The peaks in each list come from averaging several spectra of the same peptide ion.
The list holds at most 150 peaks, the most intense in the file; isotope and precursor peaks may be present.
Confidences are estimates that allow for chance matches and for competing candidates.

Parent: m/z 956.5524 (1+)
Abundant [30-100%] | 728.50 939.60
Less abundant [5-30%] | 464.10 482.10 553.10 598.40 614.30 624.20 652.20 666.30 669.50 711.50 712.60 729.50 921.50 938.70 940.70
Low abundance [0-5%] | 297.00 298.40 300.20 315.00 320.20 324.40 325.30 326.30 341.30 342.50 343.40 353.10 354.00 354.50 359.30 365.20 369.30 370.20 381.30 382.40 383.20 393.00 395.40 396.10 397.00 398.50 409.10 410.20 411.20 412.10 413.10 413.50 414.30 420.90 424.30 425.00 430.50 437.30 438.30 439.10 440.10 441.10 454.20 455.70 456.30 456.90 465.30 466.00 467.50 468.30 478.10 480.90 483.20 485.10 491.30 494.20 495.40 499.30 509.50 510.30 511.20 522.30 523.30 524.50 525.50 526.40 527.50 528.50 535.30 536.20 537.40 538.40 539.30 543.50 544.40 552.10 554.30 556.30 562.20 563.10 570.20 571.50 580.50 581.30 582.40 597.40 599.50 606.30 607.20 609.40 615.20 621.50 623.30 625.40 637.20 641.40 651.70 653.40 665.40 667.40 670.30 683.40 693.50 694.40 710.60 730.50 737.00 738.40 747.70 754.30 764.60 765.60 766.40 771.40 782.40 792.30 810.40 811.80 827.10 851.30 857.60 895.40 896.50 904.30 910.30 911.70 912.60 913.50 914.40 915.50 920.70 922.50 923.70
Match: VENALAALR
Estimated confidence: 0.99
Other candidates: none
Modified residues: none
Formula: C41H73N13O13
Calculated mass: 955.5451 Da
Bond coverage: 1 of 8
From protein: 3,4-dihydroxy-2-butanone 4-phosphate synthase (ribB, P0A7J0)
Protein positions: 16-24
Organism: Escherichia coli
Stretches of unproven order: V1-E2, N3-R9
Peak identities: y7 = 728.50; y7-NH3 = 711.50; parent-H2O = 938.70; parent-NH3 = 939.60; y7-NH3 13C = 712.60; y7 13C = 729.50

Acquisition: Taxonomy: Escherichia coli. The technique used to fragment the peptides was CID. Fragment m/z values are accurate only to about 0.5.